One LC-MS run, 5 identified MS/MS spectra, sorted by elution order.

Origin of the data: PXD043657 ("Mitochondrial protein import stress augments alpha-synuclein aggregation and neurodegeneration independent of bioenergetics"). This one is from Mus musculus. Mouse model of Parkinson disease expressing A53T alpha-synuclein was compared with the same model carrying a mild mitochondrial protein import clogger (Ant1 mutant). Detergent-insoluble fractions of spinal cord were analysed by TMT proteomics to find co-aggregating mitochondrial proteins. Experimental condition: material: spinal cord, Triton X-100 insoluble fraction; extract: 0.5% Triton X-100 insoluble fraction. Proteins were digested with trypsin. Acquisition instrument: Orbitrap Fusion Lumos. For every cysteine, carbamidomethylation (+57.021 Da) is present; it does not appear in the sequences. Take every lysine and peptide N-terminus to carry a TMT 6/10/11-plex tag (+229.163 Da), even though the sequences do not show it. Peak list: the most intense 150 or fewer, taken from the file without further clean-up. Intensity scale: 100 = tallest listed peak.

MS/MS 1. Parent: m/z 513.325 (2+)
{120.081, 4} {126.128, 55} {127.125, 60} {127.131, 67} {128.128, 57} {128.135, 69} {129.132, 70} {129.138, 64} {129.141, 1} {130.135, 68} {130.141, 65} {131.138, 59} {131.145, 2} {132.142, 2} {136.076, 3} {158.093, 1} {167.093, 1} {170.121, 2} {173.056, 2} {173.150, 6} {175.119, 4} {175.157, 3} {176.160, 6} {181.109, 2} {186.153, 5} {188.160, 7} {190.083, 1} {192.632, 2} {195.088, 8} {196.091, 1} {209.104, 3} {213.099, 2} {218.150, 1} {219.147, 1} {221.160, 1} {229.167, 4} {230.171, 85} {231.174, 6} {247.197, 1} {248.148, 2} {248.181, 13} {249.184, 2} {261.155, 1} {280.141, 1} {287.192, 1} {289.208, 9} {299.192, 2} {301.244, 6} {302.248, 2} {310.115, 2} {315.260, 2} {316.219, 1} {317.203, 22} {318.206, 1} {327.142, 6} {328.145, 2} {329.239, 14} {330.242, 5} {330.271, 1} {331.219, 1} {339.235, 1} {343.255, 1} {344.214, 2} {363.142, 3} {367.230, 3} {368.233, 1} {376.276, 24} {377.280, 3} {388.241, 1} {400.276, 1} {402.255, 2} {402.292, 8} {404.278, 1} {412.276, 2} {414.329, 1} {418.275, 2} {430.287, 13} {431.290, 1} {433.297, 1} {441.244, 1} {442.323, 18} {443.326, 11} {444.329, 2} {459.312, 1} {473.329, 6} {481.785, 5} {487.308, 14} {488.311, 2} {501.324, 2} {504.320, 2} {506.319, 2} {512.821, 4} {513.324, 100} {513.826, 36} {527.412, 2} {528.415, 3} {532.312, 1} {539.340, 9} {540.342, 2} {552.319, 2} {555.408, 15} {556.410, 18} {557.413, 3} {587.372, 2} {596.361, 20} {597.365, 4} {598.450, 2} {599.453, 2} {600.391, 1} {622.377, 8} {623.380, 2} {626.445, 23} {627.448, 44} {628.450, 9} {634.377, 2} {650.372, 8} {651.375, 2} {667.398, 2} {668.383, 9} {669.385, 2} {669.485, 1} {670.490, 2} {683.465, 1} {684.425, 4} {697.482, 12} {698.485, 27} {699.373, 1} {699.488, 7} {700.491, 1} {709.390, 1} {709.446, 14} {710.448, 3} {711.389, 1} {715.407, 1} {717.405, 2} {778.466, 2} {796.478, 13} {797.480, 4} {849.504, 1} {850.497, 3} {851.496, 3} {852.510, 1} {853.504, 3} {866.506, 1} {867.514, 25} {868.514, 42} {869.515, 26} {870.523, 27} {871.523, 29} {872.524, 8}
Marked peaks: 175.119 (y1), 331.219 (y2), 402.255 (y3), 596.361 (y5), 709.446 (y6), 317.203 (b1), 430.287 (b2), 158.093 (y1-NH3), 412.276 (b2-H2O), 289.208 (a1), 402.292 (a2), 504.320 (precursor-H2O²⁺), 513.324 (precursor²⁺), 230.171 (intact tag), 126.128 (reporter ion), 127.125 (reporter ion), 127.131 (reporter ion), 128.128 (reporter ion), 128.135 (reporter ion), 129.132 (reporter ion), 129.138 (reporter ion), 129.141 (reporter ion), 130.135 (reporter ion), 130.141 (reporter ion), 131.138 (reporter ion), 131.145 (reporter ion), 132.142 (reporter ion isotope), 231.174 (intact tag isotope), 318.206 (b1 isotope), 431.290 (b2 isotope), 513.826 (precursor²⁺ isotope), 597.365 (y5 isotope), 710.448 (y6 isotope)
Match: SLPPARR
Confidence in the match: probable, 90%
Chemical formula: C42[13C]4H81N14[15N]O11
Order not shown by the fragments: none

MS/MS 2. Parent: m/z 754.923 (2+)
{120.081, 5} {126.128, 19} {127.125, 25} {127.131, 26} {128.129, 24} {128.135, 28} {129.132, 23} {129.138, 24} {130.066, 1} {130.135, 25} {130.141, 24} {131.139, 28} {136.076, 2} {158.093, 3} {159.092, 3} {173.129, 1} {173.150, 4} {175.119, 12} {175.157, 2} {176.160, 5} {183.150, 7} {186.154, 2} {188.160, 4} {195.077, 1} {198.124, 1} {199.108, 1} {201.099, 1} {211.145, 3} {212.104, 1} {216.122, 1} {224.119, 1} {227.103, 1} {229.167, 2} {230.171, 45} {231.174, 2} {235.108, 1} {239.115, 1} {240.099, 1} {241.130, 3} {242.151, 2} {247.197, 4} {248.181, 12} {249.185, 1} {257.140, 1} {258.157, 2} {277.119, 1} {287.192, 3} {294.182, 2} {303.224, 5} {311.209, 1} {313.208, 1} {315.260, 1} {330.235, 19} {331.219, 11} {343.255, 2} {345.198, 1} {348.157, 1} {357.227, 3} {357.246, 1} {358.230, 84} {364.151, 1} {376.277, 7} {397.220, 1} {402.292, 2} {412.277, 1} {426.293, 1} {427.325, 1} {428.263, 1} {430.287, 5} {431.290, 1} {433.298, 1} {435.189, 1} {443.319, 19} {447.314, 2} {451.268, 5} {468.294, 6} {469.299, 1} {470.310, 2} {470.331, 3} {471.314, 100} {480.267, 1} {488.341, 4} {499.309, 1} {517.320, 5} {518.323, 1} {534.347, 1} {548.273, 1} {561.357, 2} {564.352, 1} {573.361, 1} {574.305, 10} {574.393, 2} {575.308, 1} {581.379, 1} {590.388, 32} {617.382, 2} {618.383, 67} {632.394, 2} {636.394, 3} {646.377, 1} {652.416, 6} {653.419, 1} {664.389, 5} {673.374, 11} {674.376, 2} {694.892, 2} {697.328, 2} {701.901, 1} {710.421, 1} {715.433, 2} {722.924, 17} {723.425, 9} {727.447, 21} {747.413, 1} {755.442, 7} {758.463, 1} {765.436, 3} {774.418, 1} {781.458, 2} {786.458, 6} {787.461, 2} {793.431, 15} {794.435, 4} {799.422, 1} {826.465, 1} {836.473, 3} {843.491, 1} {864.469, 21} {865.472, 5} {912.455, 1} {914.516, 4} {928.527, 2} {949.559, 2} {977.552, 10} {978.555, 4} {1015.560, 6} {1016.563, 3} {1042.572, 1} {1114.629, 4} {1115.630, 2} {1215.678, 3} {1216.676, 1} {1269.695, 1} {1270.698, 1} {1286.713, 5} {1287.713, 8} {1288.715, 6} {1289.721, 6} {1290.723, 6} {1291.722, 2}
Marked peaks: 175.119 (y1), 331.219 (b1), 430.287 (b2), 517.320 (b3), 664.389 (b4), 793.431 (b5), 864.469 (b6), 977.552 (b7), 158.093 (y1-NH3), 258.157 (y2-CH4SO), 468.294 (y4-CH4SO), 581.379 (y5-CH4SO), 652.416 (y6-CH4SO), 781.458 (y7-CH4SO), 928.527 (y8-CH4SO), 1015.560 (y9-CH4SO), 1114.629 (y10-CH4SO), 412.277 (b2-H2O), 499.309 (b3-H2O), 646.377 (b4-H2O), 303.224 (a1), 402.292 (a2), 636.394 (a4), 765.436 (a5), 836.473 (a6), 949.559 (a7), 722.924 (precursor-CH4SO²⁺), 120.081 (immonium F), 230.171 (intact tag), 126.128 (reporter ion), 127.125 (reporter ion), 127.131 (reporter ion), 128.129 (reporter ion), 128.135 (reporter ion), 129.132 (reporter ion), 129.138 (reporter ion), 130.135 (reporter ion), 130.141 (reporter ion), 131.139 (reporter ion), 231.174 (intact tag isotope), 431.290 (b2 isotope), 469.299 (y4-CH4SO isotope), 518.323 (b3 isotope), 653.419 (y6-CH4SO isotope), 723.425 (precursor-CH4SO²⁺ isotope), 794.435 (b5 isotope), 865.472 (b6 isotope), 978.555 (b7 isotope), 1016.563 (y9-CH4SO isotope), 1115.630 (y10-CH4SO isotope)
Match: TVSFEALPIM(ox)R
Confidence in the match: probable, 90%
Chemical formula: C65[13C]4H114N15[15N]O19S
Order not shown by the fragments: P8-M10
Probable co-eluting peptide: QTDVLQQLSIQM(ox)ANAK/3 at m/z 754.76, with 376.277 (y1), 447.314 (y2), 561.357 (y3), 574.305 (b3), 632.394 (y4), 673.374 (b4), 786.458 (b5), 914.516 (b6), 1042.572 (b7)

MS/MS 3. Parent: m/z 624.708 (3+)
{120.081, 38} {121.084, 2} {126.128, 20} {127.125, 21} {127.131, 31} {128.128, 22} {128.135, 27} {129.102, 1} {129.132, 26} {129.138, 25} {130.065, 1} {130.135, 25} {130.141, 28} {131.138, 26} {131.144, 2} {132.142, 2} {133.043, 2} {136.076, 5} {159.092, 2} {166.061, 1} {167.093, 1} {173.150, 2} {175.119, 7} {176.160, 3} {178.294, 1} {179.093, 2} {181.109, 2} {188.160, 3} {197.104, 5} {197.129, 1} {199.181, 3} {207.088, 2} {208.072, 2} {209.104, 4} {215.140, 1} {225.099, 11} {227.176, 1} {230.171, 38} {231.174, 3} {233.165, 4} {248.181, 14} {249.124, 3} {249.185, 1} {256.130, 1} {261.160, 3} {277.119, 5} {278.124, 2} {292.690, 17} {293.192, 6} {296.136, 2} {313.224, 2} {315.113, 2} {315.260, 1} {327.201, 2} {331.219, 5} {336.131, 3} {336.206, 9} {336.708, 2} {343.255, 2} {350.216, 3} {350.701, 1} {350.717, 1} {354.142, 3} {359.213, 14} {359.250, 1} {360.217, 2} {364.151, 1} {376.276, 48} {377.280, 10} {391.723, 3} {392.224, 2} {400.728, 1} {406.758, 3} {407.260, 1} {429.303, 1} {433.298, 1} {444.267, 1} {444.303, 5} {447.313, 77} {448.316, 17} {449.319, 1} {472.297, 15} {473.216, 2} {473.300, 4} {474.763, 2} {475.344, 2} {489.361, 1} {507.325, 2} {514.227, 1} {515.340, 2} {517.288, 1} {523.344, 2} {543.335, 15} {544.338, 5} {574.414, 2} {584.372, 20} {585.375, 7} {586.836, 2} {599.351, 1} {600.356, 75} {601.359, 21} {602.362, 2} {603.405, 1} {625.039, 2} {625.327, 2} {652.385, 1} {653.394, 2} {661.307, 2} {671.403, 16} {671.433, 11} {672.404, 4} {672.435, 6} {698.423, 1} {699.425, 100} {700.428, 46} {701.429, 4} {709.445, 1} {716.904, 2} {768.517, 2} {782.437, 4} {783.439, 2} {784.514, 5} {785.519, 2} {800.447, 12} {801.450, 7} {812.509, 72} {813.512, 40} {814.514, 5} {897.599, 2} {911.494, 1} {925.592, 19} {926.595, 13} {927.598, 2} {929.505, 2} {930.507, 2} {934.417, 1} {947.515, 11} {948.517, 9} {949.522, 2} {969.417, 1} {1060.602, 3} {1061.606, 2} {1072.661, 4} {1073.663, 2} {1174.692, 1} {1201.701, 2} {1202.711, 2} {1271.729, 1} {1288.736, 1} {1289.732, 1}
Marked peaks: 376.276 (y1), 447.313 (y2), 584.372 (y3), 292.690 (y3²⁺), 671.403 (y4), 336.206 (y4²⁺), 800.447 (y5), 400.728 (y5²⁺), 947.515 (y6), 1060.602 (y7), 359.213 (b1), 472.297 (b2), 543.335 (b3), 600.356 (b4), 699.425 (b5), 812.509 (b6), 925.592 (b7), 1072.661 (b8), 1201.701 (b9), 1288.736 (b10), 359.250 (y1-NH3), 429.303 (y2-H2O), 653.394 (y4-H2O), 327.201 (y4-H2O²⁺), 782.437 (y5-H2O), 391.723 (y5-H2O²⁺), 929.505 (y6-H2O), 331.219 (a1), 444.303 (a2), 515.340 (a3), 671.433 (a5), 784.514 (a6), 897.599 (a7), 181.109 (internal-HA-CO), 197.104 (internal-SH-CO), 199.181 (internal-LI-CO), 207.088 (internal-SH-H2O), 209.104 (internal-HA), 225.099 (internal-SH), 227.176 (internal-LI), 233.165 (internal-IF-CO), 249.124 (internal-FE-CO), 261.160 (internal-IF), 277.119 (internal-FE), 278.124 (internal-SHA-H2O), 296.136 (internal-SHA), 336.131 (internal-ESH-H2O), 354.142 (internal-ESH), 364.151 (internal-FES), 120.081 (immonium F), 230.171 (intact tag), 126.128 (reporter ion), 127.125 (reporter ion), 127.131 (reporter ion), 128.128 (reporter ion), 128.135 (reporter ion), 129.132 (reporter ion), 129.138 (reporter ion), 130.135 (reporter ion), 130.141 (reporter ion), 131.138 (reporter ion), 131.144 (reporter ion), 121.084 (immonium F isotope), 132.142 (reporter ion isotope), 231.174 (intact tag isotope), 293.192 (y3²⁺ isotope), 336.708 (y4²⁺ isotope), 360.217 (b1 isotope), 377.280 (y1 isotope), 392.224 (y5-H2O²⁺ isotope), 448.316 (y2 isotope), 449.319 (y2 2nd isotope), 473.300 (b2 isotope), 544.338 (b3 isotope), 585.375 (y3 isotope), 601.359 (b4 isotope), 602.362 (b4 2nd isotope), 672.404 (y4 isotope), 672.435 (a5 isotope), 700.428 (b5 isotope), 701.429 (b5 2nd isotope), 783.439 (y5-H2O isotope), 785.519 (a6 isotope), 801.450 (y5 isotope), 813.512 (b6 isotope), 814.514 (b6 2nd isotope), 926.595 (b7 isotope), 927.598 (b7 2nd isotope), 930.507 (y6-H2O isotope), 948.517 (y6 isotope), 949.522 (y6 2nd isotope), 1061.606 (y7 isotope), 1073.663 (b8 isotope), 1202.711 (b9 isotope), 1289.732 (b10 isotope)
Match: ELAGVLIFESHAK
Confidence in the match: confident, 99%
Chemical formula: C81[13C]8H144N18[15N]2O23
Order not shown by the fragments: none

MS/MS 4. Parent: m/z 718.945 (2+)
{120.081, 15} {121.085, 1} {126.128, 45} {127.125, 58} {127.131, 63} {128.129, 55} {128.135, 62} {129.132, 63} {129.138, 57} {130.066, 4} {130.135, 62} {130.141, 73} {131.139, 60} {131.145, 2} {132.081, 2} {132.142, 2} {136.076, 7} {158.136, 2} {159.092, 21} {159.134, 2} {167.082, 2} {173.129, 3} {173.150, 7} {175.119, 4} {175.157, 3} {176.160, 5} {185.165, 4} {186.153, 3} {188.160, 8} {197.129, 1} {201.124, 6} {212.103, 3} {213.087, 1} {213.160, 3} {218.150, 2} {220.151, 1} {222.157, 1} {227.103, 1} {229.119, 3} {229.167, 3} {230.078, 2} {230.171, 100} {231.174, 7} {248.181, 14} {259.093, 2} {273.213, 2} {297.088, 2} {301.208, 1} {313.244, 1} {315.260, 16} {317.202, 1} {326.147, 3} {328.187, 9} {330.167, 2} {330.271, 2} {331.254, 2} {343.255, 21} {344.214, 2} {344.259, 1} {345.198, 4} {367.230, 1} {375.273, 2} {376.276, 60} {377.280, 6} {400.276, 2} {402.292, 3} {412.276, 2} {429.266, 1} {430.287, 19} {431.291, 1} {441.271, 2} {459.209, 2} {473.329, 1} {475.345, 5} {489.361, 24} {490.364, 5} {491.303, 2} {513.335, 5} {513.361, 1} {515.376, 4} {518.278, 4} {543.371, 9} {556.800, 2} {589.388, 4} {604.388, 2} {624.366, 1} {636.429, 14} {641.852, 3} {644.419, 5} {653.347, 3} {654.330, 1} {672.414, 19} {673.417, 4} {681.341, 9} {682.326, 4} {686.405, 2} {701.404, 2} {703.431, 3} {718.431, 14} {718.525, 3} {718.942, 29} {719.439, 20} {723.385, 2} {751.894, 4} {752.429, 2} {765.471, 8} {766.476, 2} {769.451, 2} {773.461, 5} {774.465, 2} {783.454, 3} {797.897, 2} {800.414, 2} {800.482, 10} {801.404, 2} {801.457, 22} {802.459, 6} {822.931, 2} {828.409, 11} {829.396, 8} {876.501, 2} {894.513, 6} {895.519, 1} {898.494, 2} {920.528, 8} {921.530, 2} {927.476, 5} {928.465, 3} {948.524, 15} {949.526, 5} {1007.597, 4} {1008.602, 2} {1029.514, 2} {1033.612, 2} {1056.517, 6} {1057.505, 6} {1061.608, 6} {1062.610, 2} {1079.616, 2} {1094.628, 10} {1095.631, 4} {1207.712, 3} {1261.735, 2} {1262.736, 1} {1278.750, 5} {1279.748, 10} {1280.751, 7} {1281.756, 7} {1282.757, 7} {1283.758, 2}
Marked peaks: 376.276 (y1), 489.361 (y2), 636.429 (y3), 765.471 (y4), 894.513 (y5), 1007.597 (y6), 1094.628 (y7), 343.255 (b1), 430.287 (b2), 543.371 (b3), 672.414 (b4), 801.457 (b5), 948.524 (b6), 1061.608 (b7), 876.501 (y5-H2O), 412.276 (b2-H2O), 315.260 (a1), 402.292 (a2), 515.376 (a3), 644.419 (a4), 773.461 (a5), 920.528 (a6), 1033.612 (a7), 718.942 (precursor²⁺), 173.129 (internal-SL-CO), 201.124 (internal-SL), 259.093 (internal-EE), 330.167 (internal-SLE), 459.209 (internal-SLEE), 120.081 (immonium F), 230.171 (intact tag), 126.128 (reporter ion), 127.125 (reporter ion), 127.131 (reporter ion), 128.129 (reporter ion), 128.135 (reporter ion), 129.132 (reporter ion), 129.138 (reporter ion), 130.135 (reporter ion), 130.141 (reporter ion), 131.139 (reporter ion), 131.145 (reporter ion), 121.085 (immonium F isotope), 132.142 (reporter ion isotope), 231.174 (intact tag isotope), 344.259 (b1 isotope), 377.280 (y1 isotope), 431.291 (b2 isotope), 490.364 (y2 isotope), 673.417 (b4 isotope), 719.439 (precursor²⁺ isotope), 766.476 (y4 isotope), 774.465 (a5 isotope), 802.459 (b5 isotope), 895.519 (y5 isotope), 921.530 (a6 isotope), 949.526 (b6 isotope), 1008.602 (y6 isotope), 1062.610 (b7 isotope), 1095.631 (y7 isotope)
Match: LSLEEFIK
Confidence in the match: confident, 99%
Chemical formula: C62[13C]8H115N11[15N]2O18
Order not shown by the fragments: none
Probable co-eluting peptide: NSSYFVEWIPNNVK/3 at m/z 719.06, with 475.345 (y2), 518.278 (b3), 589.388 (y3), 681.341 (b4), 703.431 (y4), 800.482 (y5), 828.409 (b5), 927.476 (b6), 1056.517 (b7)

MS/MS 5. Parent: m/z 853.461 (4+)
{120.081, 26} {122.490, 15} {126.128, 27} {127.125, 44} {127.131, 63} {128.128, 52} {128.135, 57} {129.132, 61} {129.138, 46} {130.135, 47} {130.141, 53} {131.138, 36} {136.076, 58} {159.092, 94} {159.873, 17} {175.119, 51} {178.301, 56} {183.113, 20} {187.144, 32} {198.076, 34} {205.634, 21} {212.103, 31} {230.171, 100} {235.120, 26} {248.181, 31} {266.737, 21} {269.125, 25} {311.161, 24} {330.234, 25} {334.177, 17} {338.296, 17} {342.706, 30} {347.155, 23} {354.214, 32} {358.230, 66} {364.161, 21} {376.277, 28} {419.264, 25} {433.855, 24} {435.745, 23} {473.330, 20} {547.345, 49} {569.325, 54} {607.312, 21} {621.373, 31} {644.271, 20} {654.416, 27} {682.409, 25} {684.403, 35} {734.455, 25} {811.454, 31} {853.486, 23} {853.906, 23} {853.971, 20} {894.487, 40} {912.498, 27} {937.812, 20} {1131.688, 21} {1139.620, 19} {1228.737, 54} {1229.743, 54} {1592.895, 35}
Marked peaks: 175.119 (y1), 621.373 (y5), 734.455 (y6), 1131.688 (y10), 1228.737 (y11), 358.230 (b1), 569.325 (b3), 682.409 (b4), 811.454 (b5), 912.498 (b6), 1139.620 (b8), 894.487 (b6-H2O), 330.234 (a1), 654.416 (a4), 269.125 (internal-PNG), 334.177 (internal-IGY), 364.161 (internal-HPE), 136.076 (immonium Y), 159.092 (immonium W), 230.171 (intact tag), 126.128 (reporter ion), 127.125 (reporter ion), 127.131 (reporter ion), 128.128 (reporter ion), 128.135 (reporter ion), 129.132 (reporter ion), 129.138 (reporter ion), 130.135 (reporter ion), 130.141 (reporter ion), 131.138 (reporter ion), 1229.743 (y11 isotope)
Match: QPNLETINLEWDHPEHPNGILIGYILR
Confidence in the match: probable, 90%
Chemical formula: C153[13C]4H241N40[15N]O44
Order not shown by the fragments: P2-N3, I7-N8, L9-H16, N18-L21, G23-L26